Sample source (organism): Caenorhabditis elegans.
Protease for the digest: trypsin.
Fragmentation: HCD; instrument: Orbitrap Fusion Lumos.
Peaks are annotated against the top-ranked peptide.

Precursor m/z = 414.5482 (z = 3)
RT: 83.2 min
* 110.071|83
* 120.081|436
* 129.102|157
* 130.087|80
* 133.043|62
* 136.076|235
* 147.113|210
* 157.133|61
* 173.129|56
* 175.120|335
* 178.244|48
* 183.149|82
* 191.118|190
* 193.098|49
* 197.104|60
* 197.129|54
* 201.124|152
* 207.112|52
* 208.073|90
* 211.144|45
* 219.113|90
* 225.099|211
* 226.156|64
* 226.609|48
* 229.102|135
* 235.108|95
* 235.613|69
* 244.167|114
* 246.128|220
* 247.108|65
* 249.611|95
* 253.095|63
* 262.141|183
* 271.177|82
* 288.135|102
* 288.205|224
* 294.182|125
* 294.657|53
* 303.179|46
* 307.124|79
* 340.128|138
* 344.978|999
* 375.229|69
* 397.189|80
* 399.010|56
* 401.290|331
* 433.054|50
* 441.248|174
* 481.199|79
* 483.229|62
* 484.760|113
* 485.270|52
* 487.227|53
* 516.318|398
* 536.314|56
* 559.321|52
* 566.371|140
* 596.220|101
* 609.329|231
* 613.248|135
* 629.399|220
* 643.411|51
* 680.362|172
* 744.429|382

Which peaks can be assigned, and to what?
- y1 +R, 175.12
- y2 +L, 288.21
- y3 +I, 401.29
- y4 +D, 516.32
- y5 +I, 629.40
- y6 +D, 744.43
- y7^2 +H, 441.25
- y8^2 +S, 484.76
- b4^2, 249.61
- b5 +D, 613.25
- b5^2, 307.12
- y2-NH3, 271.18
- a1, 133.04
- a2, 246.13
- internal-SHD, 340.13
- immonium H, 110.07

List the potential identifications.
C(cam)LSHDIDILR [0.99]

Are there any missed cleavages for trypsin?
No missed cleavages.